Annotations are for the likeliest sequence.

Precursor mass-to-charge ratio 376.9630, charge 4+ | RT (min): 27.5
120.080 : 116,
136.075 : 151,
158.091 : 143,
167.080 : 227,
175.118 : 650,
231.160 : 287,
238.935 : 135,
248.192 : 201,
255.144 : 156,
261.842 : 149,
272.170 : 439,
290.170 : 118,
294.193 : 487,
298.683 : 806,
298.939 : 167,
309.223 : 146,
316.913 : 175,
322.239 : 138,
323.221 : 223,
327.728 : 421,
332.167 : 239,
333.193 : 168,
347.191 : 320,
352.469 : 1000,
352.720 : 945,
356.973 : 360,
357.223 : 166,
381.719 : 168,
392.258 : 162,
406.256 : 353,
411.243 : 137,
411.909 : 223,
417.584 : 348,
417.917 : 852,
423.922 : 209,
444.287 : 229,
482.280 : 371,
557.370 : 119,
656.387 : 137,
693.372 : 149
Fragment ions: 175.118 is y1+, 272.170 is y2+, 298.683 is y5++, 231.160 is b1++, 323.221 is b3++, 158.091 is y1-NH3+, 255.144 is y2-NH3+, 411.243 is y3-NH3+, 482.280 is y4-NH3+, 290.170 is y5-NH3++, 333.193 is y6-H3PO4++, 381.719 is y7-H3PO4++, 557.370 is b2-NH3+, 406.256 is b5-H3PO4++, 352.469 is precursor-H3PO4++++, 352.720 is precursor-H3PO4++++ isotope
Interpretation: [+304.2071]-RLAPS[+79.9663]PARPR, very high
Modified residues: a TMTpro tag on the N-terminus and phosphorylation on S5
Elemental formula: C56[13C]7H111N20[15N]2O18P
Theoretical neutral mass: 1503.8360 Da
Mass error: -8.7 ppm
Matched intensity: 51%
Cleavages seen: 5 of 9
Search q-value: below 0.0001
Source protein: Insulin receptor substrate 4 (IRS4, O14654)
Organism: Homo sapiens
Precursor neutral mass: 1503.823 Da

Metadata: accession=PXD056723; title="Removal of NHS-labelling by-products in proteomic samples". Organisms in this study: Homo sapiens and Bos taurus. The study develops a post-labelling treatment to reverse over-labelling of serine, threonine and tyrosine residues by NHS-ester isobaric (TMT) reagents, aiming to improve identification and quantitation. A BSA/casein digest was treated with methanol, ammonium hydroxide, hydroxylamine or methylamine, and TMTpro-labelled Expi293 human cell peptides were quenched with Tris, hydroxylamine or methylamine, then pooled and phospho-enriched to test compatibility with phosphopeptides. Sample conditions: strain: Expi293; material: cell line tryptic peptides; treatment: pooled quench conditions; extract: phosphopeptide enriched (Zr IMAC); pooled channels: Tris, hydroxylamine, methylamine quench. Digested with trypsin. Mass spectrometer: Orbitrap Ascend. Fragmentation method: HCD.